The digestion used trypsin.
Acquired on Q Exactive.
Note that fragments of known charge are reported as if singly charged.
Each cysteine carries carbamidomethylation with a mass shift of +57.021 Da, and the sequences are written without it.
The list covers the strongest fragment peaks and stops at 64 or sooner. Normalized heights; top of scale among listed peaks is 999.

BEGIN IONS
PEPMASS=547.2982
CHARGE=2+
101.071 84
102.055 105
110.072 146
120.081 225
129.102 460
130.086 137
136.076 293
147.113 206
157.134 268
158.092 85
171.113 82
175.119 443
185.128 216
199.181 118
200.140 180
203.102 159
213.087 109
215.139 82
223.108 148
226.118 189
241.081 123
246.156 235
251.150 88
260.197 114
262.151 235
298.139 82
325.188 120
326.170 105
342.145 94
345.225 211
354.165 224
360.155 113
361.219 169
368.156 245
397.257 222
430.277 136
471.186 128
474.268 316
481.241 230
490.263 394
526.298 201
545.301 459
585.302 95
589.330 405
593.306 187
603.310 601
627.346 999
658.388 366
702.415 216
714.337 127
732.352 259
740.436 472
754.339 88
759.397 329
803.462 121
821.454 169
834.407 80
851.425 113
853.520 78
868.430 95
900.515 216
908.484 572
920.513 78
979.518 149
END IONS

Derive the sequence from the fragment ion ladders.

With a charge of 2+, the precursor at m/z 547.2982 amounts to 1092.582 Da as a neutral molecule.

Here is the y series, read from the C-terminus and starting from water plus a proton (19.018):
y1 147.113: +128.095 = K
y2 260.197: +113.084 = L/I
y3 397.257: +137.060 = H
y4 526.298: +129.041 = E
y5 627.346: +101.048 = T
y6 740.436: +113.090 = L/I
y7 853.520: +113.084 = L/I
Remaining mass between the last y ion and MH+: 240.07 = an unresolved gap

The b ladder begins at 1.007 (a proton) and is read from the N-terminus:
b? 241.081: +240.074 = an unresolved gap
b? 354.165: +113.084 = L/I
b? 834.407: +480.242 = an unresolved gap
Taking water and the last b ion from MH+ leaves 241.17 = a mass that would fit K + L/I

These singly charged ions give only part of the sequence: <240.074>LLTEHLK. Mass does not tell L from I, so L stands for either.

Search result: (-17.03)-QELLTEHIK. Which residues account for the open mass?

(-17.03)-QE accounts for the 240.074 gap (calc. 240.075).
Peptide mass: 1092.582 Da (calculated).

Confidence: near certain
Ions assigned:
- 147.113: y1
- 260.197: y2
- 397.257: y3
- 526.298: y4
- 627.346: y5
- 740.436: y6
- 853.520: y7
- 241.081: b2
- 354.165: b3
- 834.407: b7
- 129.102: y1-H2O
- 130.086: y1-NH3
- 213.087: a2
- 326.170: a3
- 368.156: internal-TEH
- 481.241: internal-LTEH
- 101.071: immonium Q
- 102.055: immonium E
- 110.072: immonium H